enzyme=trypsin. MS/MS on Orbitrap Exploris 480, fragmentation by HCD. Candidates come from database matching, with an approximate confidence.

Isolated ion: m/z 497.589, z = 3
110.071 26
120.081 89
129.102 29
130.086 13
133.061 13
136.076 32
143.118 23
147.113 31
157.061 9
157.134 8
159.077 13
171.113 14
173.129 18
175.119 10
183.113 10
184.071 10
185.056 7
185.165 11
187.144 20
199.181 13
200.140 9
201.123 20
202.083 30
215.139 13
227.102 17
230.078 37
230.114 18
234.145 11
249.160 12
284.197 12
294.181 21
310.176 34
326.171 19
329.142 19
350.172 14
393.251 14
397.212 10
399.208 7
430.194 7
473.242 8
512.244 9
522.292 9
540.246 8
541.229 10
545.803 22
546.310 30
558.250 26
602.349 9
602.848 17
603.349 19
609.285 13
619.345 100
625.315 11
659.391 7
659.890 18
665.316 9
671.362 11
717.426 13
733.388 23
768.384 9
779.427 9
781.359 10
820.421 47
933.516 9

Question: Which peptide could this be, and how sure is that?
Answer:
1. NDVTGALSNPEVFK (prob. 99%)

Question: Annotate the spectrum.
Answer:
Imm-F: 120.081
y1-H2O: 129.102
y1-NH3: 130.086
y1: 147.113
int. TG: 159.077
int. VT-CO: 173.129
int. VT-H2O: 183.113
int. VT: 201.123
a2: 202.083
int. PE: 227.102
b2: 230.078
int. TGA: 230.114
y2: 294.181
y5++: 310.176
int. PEV: 326.171
y3: 393.251
b4: 430.194
int. PEVF: 473.242
y4: 522.292
b6-H2O: 540.246
b6-NH3: 541.229
b6: 558.250
y5: 619.345
y6: 733.388
y7: 820.421

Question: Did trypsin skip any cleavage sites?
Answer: None.